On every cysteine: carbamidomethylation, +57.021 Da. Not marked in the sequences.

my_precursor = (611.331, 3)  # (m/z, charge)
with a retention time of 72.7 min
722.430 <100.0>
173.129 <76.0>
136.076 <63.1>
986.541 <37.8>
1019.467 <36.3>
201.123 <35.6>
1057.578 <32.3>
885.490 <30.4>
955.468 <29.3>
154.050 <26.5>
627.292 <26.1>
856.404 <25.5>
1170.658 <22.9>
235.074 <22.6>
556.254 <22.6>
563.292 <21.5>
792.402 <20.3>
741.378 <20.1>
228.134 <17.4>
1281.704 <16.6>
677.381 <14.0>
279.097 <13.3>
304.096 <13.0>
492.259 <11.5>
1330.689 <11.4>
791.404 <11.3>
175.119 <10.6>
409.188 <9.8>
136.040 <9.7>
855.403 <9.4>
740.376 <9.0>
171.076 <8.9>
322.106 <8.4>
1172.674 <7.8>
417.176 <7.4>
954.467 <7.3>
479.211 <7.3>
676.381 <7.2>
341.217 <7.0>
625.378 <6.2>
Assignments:
- 722.430: y6
- 136.076: imm Y
- 986.541: y8
- 1057.578: y9
- 885.490: y7
- 1170.658: y10
- 235.074: b2
- 228.134: internal-VQ
- 1281.704: y11-NH3
- 304.096: b3-H2O
- 175.119: y1
- 171.076: b2-CH4SO
- 322.106: b3
- 417.176: b4-H2O
- 341.217: internal-IVQ
- 625.378: y5
Suggested sequence: SM(ox)SIVQLATYPSHLIR, probability 0.99
Modifications: oxidation on M2; Formula: C81H134N22O24S; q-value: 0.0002; Neutral mass: 1830.971 Da; Stretches of unproven order: S1-M2, I4-Q6, S12-I15
Further peaks fit a co-eluting peptide: SLYDLAFSM(ox)R, 2+, precursor 609.79. Ions: b2 201.123, y3 409.188, b4 479.211, y4 556.254, y5 627.292, y6 740.376, y7 855.403

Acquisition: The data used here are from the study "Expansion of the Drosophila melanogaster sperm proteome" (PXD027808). The sample was prepared from Drosophila melanogaster. Conditions of this sample: strain: w1118; material: sperm from seminal vesicles; time: 7 days old; medium: cornmeal medium. For digestion, trypsin was used. The peptides were measured on Q Exactive.